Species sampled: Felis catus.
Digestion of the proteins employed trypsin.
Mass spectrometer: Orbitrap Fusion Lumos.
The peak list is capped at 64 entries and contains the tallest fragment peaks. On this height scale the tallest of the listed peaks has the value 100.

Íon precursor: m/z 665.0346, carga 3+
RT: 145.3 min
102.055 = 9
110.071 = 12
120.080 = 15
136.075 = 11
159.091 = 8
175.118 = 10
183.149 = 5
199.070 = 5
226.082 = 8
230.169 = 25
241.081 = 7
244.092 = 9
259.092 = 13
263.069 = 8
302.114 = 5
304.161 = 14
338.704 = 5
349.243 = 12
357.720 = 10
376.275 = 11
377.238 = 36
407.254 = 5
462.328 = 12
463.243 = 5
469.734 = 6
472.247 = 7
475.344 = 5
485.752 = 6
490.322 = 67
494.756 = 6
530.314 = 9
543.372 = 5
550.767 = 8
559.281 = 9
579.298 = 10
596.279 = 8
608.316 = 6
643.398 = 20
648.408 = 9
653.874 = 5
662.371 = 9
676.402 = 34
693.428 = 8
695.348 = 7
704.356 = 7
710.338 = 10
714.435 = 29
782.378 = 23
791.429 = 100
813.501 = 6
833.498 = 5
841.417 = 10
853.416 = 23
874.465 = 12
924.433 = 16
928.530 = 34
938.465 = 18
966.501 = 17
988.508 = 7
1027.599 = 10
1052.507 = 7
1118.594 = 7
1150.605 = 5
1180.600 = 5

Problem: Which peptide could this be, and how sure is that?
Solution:
1. [TMT6plex]-ATAGLAVDVIASSFGQTR 0.99

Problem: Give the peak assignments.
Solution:
928.530  b8
714.435  b6
230.169  tag ion
782.378  y7
853.416  y8
643.398  b5
966.501  y9
120.080  F immonium
1027.599  b9
175.118  y1
530.314  b4
695.348  y6
608.316  y5
813.501  b7
1180.600  y11

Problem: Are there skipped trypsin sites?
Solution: It has none.